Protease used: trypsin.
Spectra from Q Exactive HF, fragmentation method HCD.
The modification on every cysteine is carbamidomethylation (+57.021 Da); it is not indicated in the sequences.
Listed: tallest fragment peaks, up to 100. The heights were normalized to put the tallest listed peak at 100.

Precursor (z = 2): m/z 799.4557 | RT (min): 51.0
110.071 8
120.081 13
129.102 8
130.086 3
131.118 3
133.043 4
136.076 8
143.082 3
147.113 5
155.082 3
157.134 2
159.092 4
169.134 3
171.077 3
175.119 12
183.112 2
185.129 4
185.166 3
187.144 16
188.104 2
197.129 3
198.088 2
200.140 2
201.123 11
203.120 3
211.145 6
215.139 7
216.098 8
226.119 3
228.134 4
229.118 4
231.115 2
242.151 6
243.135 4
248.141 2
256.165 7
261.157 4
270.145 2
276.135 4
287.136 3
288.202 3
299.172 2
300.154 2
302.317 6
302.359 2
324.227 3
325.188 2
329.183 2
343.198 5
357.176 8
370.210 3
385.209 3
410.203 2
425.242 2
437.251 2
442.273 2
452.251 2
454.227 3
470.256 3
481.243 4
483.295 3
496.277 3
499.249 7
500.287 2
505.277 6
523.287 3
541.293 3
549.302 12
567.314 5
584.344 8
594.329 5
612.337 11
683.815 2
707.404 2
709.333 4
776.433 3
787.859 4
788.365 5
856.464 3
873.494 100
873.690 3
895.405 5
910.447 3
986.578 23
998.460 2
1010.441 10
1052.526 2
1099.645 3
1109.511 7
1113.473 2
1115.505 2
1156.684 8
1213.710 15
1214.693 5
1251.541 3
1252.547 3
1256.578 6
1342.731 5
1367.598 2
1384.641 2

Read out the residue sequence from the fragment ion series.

The precursor has m/z 799.4557 and charge 2+, which gives a neutral mass of 1596.897 Da.

y fragments, read from the C-terminus, starting with one water and one proton (19.018):
y1 175.119: +156.101 = R
y2 288.202: +113.083 = L/I
y 776.433: +488.231 = a stretch that the mass alone does not identify
y 873.494: +97.061 = P
y 986.578: +113.084 = L/I
y 1099.645: +113.067 = L/I
y 1156.684: +57.039 = G
y 1213.710: +57.026 = G
From the last y ion up to MH+: 384.19 = a stretch that the mass alone does not identify

With a proton (1.007) as the starting point, the b ladder from the N-terminus reads:
b2 143.082: +142.075 = a gap consistent with A + A
b3 256.165: +113.083 = L/I
b4 385.209: +129.044 = E
b 499.249: +114.040 = a gap consistent with N, or G + G
b 612.337: +113.088 = L/I

Putting the steps together: [142.075 Da]LEGGLLP[488.231 Da]LR. This is not a full sequence. L = Leu or Ile.

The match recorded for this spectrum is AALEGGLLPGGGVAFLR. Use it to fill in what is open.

142.075 Da is AA, whose residues add up to 142.074.
488.231 Da is GGGVAF, whose residues add up to 488.238.
Total: 1596.899 Da calculated, 1596.897 Da from the precursor.

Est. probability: 99%
Matched peaks: immonium F (120.08), b2 (143.08), internal PG (155.08), internal AL-CO (157.13), y1 (175.12), internal AL (185.13), internal LP (211.15), internal GGL (228.13), internal LE (243.14), b3 (256.17), internal FL (261.16), y2 (288.20), internal LEG (300.15), internal LLP (324.23), internal LPGG (325.19), internal LEGG (357.18), b4 (385.21), y9²⁺ (437.25), b6-H2O (481.24), b6 (499.25), a7 (584.34), b7-H2O (594.33), b7 (612.34), b8-H2O (707.40), y8 (776.43), y9-NH3 (856.46), y9 (873.49), y10 (986.58), y11 (1099.65), y12 (1156.68), y13 (1213.71), y14 (1342.73)
Apparently also in the isolation window: TIQFVDWCPTGFK (2+, m/z 799.89): y1 (147.11), b2 (215.14), b3 (343.20), y4 (452.25), y5 (549.30), y6 (709.33), y8 (1010.44), y9 (1109.51), y10 (1256.58), y11 (1384.64)